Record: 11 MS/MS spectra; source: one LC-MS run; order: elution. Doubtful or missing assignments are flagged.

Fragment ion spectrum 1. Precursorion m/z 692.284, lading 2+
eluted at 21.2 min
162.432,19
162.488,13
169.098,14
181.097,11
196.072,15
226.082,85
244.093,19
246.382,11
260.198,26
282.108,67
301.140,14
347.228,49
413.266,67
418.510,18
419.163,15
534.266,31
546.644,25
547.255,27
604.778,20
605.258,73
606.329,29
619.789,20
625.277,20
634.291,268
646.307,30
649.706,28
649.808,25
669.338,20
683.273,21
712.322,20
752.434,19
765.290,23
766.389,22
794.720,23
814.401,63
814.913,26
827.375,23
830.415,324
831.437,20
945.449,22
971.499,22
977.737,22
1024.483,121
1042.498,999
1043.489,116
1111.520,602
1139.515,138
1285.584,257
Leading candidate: SSS(ph)PDHSC(cam)VSLK - 90% or S(ph)SSPDHSC(cam)VSLK - 5%
Assignments for the first candidate:
mz,ion
260.198,y2
347.228,y3
606.329,y5
830.415,y7
945.449,y8
1042.498,y9
605.258,y10++
1024.483,y9-H2O
1111.520,y10-H3PO4
244.093,b3-H3PO4
683.273,parent-H2O++

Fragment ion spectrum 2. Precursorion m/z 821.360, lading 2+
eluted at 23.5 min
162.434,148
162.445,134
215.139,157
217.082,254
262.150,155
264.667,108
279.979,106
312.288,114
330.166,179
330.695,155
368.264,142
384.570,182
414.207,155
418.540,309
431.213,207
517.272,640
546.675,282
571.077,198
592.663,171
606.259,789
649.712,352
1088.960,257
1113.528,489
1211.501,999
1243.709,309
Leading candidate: SEITPSNQST(ph)PASSR - 55% or SEITPSNQS(ph)TPASSR - 30% or SEITPS(ph)NQSTPASSR - 5%
Assignments for the first candidate:
mz,ion
262.150,y2
517.272,y5
1211.501,y11
606.259,y11++
217.082,b2
330.166,b3
431.213,b4
1113.528,y11-H3PO4
215.139,internal-IT

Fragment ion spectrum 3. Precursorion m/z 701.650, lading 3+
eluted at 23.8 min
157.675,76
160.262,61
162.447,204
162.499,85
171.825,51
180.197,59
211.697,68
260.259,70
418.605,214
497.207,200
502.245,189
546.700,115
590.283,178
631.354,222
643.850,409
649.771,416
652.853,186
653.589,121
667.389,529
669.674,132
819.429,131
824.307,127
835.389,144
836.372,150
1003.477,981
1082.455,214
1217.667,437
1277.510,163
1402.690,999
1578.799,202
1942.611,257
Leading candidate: RTSSES(ph)ITSAPASSASGSPSR - 15% or RTSS(ph)ESITSAPASSASGSPSR - 10% or RTS(ph)SESITSAPASSASGSPSR - 10% or RTSSESIT(ph)SAPASSASGSPSR - 10% or something unlisted - 55%
Assignments for the first candidate:
mz,ion
590.283,y6
835.389,y9
1003.477,y11
502.245,y11++
836.372,y17++
824.307,b7-NH3
1082.455,b10-H2O

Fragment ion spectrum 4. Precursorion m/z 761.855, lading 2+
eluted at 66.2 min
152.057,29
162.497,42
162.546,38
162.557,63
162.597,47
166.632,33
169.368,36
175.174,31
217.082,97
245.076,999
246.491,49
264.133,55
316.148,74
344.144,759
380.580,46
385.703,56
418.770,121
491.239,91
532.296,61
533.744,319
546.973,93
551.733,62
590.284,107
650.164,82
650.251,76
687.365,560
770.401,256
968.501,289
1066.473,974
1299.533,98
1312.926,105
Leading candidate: DEVLPTT(ph)PVSEQK - 98%
Assignments:
mz,ion
687.365,y6
1066.473,y9
533.744,y9++
590.284,y10++
245.076,b2
344.144,b3
770.401,y7-H3PO4
385.703,y7-H3PO4++
968.501,y9-H3PO4
217.082,a2
316.148,a3

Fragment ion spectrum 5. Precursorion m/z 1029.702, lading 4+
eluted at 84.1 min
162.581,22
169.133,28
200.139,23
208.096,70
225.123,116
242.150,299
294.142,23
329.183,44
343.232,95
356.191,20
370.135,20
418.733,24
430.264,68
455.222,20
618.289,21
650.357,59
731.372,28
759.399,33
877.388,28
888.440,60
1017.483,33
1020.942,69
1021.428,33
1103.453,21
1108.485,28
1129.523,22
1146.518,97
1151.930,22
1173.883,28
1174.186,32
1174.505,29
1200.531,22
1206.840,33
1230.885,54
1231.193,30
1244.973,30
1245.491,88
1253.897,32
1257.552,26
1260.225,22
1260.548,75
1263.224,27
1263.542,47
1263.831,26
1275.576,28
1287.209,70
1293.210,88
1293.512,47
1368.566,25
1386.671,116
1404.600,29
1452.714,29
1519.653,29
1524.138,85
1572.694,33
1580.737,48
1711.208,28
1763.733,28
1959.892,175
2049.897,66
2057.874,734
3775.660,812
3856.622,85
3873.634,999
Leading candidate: LQSGGGPVYISGQHFVSVKES(ph)DDEDEEEEENNTSPVK - 55% or LQSGGGPVYISGQHFVS(ph)VKESDDEDEEEEENNTSPVK - 20% or LQSGGGPVY(ph)ISGQHFVSVKESDDEDEEEEENNTSPVK - 10% or LQSGGGPVYIS(ph)GQHFVSVKESDDEDEEEEENNTSPVK - 5%
Assignments for the first candidate:
mz,ion
343.232,y3
430.264,y4
759.399,y7
888.440,y8
1017.483,y9
1146.518,y10
1275.576,y11
1404.600,y12
1519.653,y13
1763.733,y15
1151.930,y19++
1244.973,y21++
1263.224,y34+++
242.150,b2
329.183,b3
1129.523,y10-NH3
1257.552,y11-H2O
3856.622,y35-H2O
225.123,b2-NH3

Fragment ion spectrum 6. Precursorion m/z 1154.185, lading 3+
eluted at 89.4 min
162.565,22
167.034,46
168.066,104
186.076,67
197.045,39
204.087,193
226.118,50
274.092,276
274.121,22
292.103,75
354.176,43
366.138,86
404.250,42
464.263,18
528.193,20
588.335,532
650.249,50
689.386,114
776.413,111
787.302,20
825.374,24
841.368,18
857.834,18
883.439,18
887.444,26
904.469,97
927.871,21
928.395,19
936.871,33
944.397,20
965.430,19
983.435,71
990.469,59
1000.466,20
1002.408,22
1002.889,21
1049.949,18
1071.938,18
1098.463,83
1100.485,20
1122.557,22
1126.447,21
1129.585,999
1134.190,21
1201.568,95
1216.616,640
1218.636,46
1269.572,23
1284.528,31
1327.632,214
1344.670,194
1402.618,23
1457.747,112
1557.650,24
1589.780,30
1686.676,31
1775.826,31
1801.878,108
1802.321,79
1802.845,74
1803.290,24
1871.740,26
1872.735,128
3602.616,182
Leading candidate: GTPVQHS(ph)PVDGEC(cam)LEGEMIQSPQQSTPSSGLK - 70% or GT(ph)PVQHSPVDGEC(cam)LEGEMIQSPQQSTPSSGLK - 30%
Assignments for the first candidate:
mz,ion
404.250,y4
588.335,y6
689.386,y7
776.413,y8
904.469,y9
1129.585,y11
1216.616,y12
1344.670,y13
1457.747,y14
787.302,b7
983.435,b9
1098.463,b10
1284.528,b12
1557.650,b14
1686.676,b15
1872.735,b17
936.871,b17++
1002.408,b18++
887.444,y9-NH3
1327.632,y13-NH3
965.430,b9-H2O
1000.466,b10-H3PO4
927.871,b17-H2O++
1049.949,b19-H2O++
226.118,internal-PQ
274.121,internal-C(cam)L
354.176,internal-PQQ

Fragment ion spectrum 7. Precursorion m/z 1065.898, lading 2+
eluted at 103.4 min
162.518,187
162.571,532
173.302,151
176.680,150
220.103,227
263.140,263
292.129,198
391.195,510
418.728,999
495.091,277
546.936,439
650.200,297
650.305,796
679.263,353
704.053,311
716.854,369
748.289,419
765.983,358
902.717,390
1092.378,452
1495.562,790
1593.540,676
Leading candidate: VYQFPEC(cam)DS(ph)DEEEEFK - 90%
Assignments:
mz,ion
1092.378,y8
1593.540,y12
263.140,b2
391.195,b3
1495.562,y12-H3PO4
748.289,y12-H3PO4++

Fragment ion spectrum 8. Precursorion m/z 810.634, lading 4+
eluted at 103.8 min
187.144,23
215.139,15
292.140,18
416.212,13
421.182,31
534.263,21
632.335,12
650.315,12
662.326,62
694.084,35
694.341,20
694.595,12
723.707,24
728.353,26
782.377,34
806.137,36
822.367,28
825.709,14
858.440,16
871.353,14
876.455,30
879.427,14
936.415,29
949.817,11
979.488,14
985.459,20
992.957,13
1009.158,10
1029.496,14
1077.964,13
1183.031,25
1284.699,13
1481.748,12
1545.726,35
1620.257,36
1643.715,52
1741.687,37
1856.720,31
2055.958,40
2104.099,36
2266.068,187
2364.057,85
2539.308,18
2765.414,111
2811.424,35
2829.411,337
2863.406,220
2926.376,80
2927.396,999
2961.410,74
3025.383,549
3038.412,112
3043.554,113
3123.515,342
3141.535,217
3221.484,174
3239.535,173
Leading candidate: LTPGHELQPLALIDARPC(cam)SRASS(ph)LM(ox)SS(ph)R - 10% or LTPGHELQPLALIDARPC(cam)SRAS(ph)SLM(ox)SS(ph)R - 10% or LTPGHELQPLALIDARPC(cam)SRASS(ph)LM(ox)S(ph)SR - 10% or LTPGHELQPLALIDARPC(cam)S(ph)RASSLM(ox)SS(ph)R - 10% or something unlisted - 60%
Assignments for the first candidate:
mz,ion
1741.687,y14
871.353,y14++
1856.720,y15
2364.057,y20
3025.383,y26
215.139,b2
876.455,b8
1643.715,y14-H3PO4
822.367,y14-H3PO4++
936.415,y16-H3PO4++
992.957,y17-H3PO4++
2055.958,y18-H3PO4
2266.068,y20-H3PO4
2927.396,y26-H3PO4
858.440,b8-H2O
187.144,a2
806.137,parent-H2O++++
1620.257,parent++
292.140,internal-PGH
421.182,internal-PGHE
534.263,internal-PGHEL
662.326,internal-PGHELQ

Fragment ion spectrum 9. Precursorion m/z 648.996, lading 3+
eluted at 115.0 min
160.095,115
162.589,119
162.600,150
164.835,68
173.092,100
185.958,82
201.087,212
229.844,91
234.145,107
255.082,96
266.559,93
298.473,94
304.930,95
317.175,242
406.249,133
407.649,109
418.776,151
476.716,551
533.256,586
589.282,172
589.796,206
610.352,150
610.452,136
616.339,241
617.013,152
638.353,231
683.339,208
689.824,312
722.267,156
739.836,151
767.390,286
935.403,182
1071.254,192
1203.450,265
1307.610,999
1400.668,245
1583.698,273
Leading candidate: RRS(ph)ETLELLEGYLASK - 55% or RRSET(ph)LELLEGYLASK - 35%
Assignments for the first candidate:
mz,ion
234.145,y2
638.353,y6
767.390,y7
476.716,b7++
533.256,b8++
589.796,b9++
1307.610,b10
935.403,b7-NH3
616.339,parent-H3PO4+++

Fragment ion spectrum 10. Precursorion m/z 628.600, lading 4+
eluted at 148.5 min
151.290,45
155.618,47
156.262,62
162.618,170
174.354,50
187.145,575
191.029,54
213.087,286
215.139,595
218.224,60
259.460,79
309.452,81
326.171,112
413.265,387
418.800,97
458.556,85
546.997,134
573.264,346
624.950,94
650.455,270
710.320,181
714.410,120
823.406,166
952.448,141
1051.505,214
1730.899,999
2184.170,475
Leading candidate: TLIPDIKPLQELVVELHPDEGR - 90%
Assignments:
mz,ion
573.264,y5
710.320,y6
823.406,y7
952.448,y8
1051.505,y9
1730.899,y15
2184.170,y19
215.139,b2
187.145,a2
213.087,internal-PD
326.171,internal-IPD

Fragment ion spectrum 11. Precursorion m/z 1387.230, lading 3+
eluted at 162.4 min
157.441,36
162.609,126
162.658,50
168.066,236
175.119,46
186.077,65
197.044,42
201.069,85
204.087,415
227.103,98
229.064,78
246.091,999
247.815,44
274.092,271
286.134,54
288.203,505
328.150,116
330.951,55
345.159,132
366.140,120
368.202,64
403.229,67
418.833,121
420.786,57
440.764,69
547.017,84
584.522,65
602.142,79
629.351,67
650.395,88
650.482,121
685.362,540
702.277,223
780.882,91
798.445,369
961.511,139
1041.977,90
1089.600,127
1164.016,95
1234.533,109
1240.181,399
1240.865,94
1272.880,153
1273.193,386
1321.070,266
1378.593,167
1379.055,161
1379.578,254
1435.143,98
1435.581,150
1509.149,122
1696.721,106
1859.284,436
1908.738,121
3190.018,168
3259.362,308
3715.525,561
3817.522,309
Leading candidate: MNVPETMNEFLDMSDDEGEDAMT(ph)GDTDKYLGPQDLR - 45% or MNVPETMNEFLDMSDDEGEDAMTGDT(ph)DKYLGPQDLR - 35% or MNVPETMNEFLDMS(ph)DDEGEDAMTGDTDKYLGPQDLR - 10%
Assignments for the first candidate:
mz,ion
175.119,y1
288.203,y2
403.229,y3
685.362,y6
798.445,y7
961.511,y8
1089.600,y9
246.091,b2
345.159,b3
780.882,y14-H3PO4++
3259.362,y29-H3PO4
1859.284,y33-H3PO4++
229.064,b2-NH3
227.103,internal-PE
328.150,internal-PET
702.277,internal-PETMNE

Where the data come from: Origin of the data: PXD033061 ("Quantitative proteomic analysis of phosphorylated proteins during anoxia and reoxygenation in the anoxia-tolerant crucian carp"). Species sampled: Carassius carassius. The sample was digested using trypsin. Instrument = Q Exactive.